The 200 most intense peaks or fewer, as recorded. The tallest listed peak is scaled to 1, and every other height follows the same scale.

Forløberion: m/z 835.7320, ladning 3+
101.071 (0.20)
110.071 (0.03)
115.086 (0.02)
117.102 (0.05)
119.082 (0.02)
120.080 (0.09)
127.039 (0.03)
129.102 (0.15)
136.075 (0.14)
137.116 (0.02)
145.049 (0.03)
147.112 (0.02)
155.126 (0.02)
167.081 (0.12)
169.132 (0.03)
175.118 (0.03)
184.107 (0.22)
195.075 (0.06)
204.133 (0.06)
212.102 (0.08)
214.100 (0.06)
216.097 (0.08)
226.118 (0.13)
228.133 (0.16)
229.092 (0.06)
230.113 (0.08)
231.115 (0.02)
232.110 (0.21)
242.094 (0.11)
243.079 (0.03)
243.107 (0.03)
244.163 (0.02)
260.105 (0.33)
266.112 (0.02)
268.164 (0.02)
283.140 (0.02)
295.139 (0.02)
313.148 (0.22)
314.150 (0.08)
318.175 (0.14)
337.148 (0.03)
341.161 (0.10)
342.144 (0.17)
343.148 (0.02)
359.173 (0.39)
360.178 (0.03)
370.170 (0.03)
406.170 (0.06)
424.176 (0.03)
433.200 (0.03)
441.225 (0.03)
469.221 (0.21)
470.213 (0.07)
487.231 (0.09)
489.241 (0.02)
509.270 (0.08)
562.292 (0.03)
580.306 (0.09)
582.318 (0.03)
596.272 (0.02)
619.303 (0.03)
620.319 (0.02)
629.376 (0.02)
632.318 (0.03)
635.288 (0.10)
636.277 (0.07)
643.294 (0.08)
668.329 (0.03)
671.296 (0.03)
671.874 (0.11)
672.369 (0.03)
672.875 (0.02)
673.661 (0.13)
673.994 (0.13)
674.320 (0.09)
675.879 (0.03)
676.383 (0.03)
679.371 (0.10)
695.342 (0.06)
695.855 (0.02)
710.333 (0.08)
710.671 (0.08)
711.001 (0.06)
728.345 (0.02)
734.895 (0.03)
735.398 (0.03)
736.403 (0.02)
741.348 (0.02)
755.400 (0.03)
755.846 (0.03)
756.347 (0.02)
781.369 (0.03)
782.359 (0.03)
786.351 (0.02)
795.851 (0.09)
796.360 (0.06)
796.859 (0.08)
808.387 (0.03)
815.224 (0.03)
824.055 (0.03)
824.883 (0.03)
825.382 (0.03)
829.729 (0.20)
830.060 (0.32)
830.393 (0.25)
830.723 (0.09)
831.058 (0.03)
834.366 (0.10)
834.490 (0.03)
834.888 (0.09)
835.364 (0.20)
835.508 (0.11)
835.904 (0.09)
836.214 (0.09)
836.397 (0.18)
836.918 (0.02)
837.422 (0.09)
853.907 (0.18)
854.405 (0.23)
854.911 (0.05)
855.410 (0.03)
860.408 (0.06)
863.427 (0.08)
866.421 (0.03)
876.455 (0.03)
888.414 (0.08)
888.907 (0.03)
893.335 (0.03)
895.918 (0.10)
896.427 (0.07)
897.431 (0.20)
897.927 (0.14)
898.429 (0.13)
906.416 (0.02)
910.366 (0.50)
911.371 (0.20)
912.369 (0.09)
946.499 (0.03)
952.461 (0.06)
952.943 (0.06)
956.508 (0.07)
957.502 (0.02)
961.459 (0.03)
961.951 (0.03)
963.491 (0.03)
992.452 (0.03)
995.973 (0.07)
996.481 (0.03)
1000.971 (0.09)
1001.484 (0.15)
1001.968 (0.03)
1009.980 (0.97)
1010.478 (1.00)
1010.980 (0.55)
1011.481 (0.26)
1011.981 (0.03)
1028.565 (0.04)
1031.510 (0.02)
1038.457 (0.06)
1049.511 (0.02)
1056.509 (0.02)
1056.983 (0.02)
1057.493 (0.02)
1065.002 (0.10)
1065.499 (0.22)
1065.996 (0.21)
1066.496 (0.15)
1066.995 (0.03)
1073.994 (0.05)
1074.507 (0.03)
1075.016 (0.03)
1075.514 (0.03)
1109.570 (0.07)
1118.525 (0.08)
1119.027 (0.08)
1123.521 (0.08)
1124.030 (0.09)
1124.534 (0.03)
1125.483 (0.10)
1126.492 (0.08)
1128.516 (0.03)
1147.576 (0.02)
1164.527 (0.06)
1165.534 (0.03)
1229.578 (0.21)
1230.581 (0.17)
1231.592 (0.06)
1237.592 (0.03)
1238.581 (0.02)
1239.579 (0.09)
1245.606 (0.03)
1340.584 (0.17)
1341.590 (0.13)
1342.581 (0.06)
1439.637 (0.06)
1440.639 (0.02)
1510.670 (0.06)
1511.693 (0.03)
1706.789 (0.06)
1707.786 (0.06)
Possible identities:
#1 QMVQPQSPVAVSQSKPGC(cam)YDNGK (very high)
PTMs: carbamidomethylation on C18 | Formula: C105H169N31O36S2 | Precursor error: -1.8 ppm | Share of listed intensity explained: 61% | Backbone bonds with an ion: 17 of 22 | Source protein: Fibronectin (FN1, P02751) | Position in protein: 35-57 | Precursor neutral mass: 2504.174 Da | Residues the ladder does not order: Q1-M2, P8-V9, S12-Q13, P16-C18
Matched peaks: 101.07 = a1, 129.10 = y1-H2O, 136.08 = imm Y, 147.11 = y1, 204.13 = y2, 216.10 = internal QS, 226.12 = internal QP, 228.13 = internal VQ, 231.12 = internal MV, 232.11 = a2, 242.09 = b2-H2O, 243.08 = b2-NH3, 260.11 = b2, 268.16 = internal PVA, 295.14 = internal PQS-H2O, 313.15 = internal PQS, 314.15 = internal PQS 13C, 318.18 = y3, 341.16 = b3-H2O, 342.14 = b3-NH3, 343.15 = b3-NH3 13C, 359.17 = b3, 360.18 = b3 13C, 433.20 = y4, 469.22 = b4-H2O, 487.23 = b4, 509.27 = internal PQSPV, 580.31 = internal PQSPVA, 582.32 = internal PVAVSQ, 596.27 = y5, 755.85 = y14^2+, 756.35 = y14^2+ 13C, 781.37 = b7-H2O, 829.73 = precursor-H2O^3+, 830.06 = precursor-H2O^3+ 13C, 830.39 = precursor-H2O^3+ 13C2, 830.72 = precursor-H2O^3+ 13C3, 853.91 = y16^2+, 854.41 = y16^2+ 13C, 854.91 = y16^2+ 13C2, 855.41 = y16^2+ 13C3, 888.41 = y17-H2O^2+, 893.34 = y8-NH3, 897.43 = y17^2+, 897.93 = y17^2+ 13C, 898.43 = y17^2+ 13C2, 910.37 = y8, 911.37 = y8 13C, 912.37 = y8 13C2, 952.46 = y18-H2O^2+, 952.94 = y18-NH3^2+, 961.46 = y18^2+, 1000.97 = y19-H2O^2+, 1009.98 = y19^2+, 1010.48 = y19^2+ 13C, 1010.98 = y19^2+ 13C2, 1011.48 = y19^2+ 13C3, 1038.46 = y9, 1049.51 = b10-NH3, 1065.00 = y20-H2O^2+, 1065.50 = y20-NH3^2+, 1066.00 = y20-NH3^2+ 13C, 1066.50 = y20-NH3^2+ 13C2, 1067.00 = y20-NH3^2+ 13C3, 1073.99 = y20^2+, 1125.48 = y10, 1126.49 = y10 13C, 1147.58 = b11-H2O, 1340.58 = y12, 1341.59 = y12 13C, 1439.64 = y13, 1440.64 = y13 13C, 1510.67 = y14, 1706.79 = y16, 1707.79 = y16 13C

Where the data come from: Sample origin: Homo sapiens. Experimental condition: material: cultured cells; method: SILAC triplex (light, medium, heavy), Q Exactive HCD DDA; mixed cell types: embryonic stem cells, embryonic stem cell-derived MSC, bone marrow-derived MSC; extract: nuclear protein fraction; fraction: 11. MS/MS fragmentation: HCD.